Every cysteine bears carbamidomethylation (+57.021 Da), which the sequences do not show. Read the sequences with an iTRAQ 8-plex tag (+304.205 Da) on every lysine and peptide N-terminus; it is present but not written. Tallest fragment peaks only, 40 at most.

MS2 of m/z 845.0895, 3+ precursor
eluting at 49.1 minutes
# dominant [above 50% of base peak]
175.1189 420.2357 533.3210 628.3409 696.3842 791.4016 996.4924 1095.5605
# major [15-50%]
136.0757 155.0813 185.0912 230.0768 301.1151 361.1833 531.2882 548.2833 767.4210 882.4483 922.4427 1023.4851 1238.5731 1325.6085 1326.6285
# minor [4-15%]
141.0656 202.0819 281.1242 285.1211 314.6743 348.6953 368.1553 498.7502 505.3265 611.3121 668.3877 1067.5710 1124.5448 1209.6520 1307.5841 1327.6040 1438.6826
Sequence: DLYAN[Deamidated]NVLSGGTTMYPGIADR, 95%
Mods: deamidation on N5 | Theoretical neutral mass: 2532.2473 Da | Precursor mass error: -0.3 ppm | Intensity explained: 87% | Bond coverage: 17 of 20 | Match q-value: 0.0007 | Neutral mass: 2532.247 Da | Residues whose order the peaks leave open: G17-I18, A19-D20
Assigned peaks: 136.0757 Imm-Y; 155.0813 int. PG; 175.1189 y1+; 202.0819 int. SGG; 230.0768 int. N[Deamidated]N; 301.1151 int. AN[Deamidated]N; 314.6743 y6++; 361.1833 y3+; 420.2357 b1+; 505.3265 a2+; 531.2882 y5+; 533.3210 b2+; 611.3121 y6-NH3+; 628.3409 y6+; 668.3877 a3+; 696.3842 b3+; 767.4210 b4+; 791.4016 y7+; 882.4483 b5+; 922.4427 y8+; 996.4924 b6+; 1023.4851 y9+; 1067.5710 a7+; 1095.5605 b7+; 1124.5448 y10+; 1238.5731 y12+; 1307.5841 y13-H2O+; 1325.6085 y13+; 1438.6826 y14+

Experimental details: The peptides come from proteins digested with trypsin. Spectrometer: Q Exactive.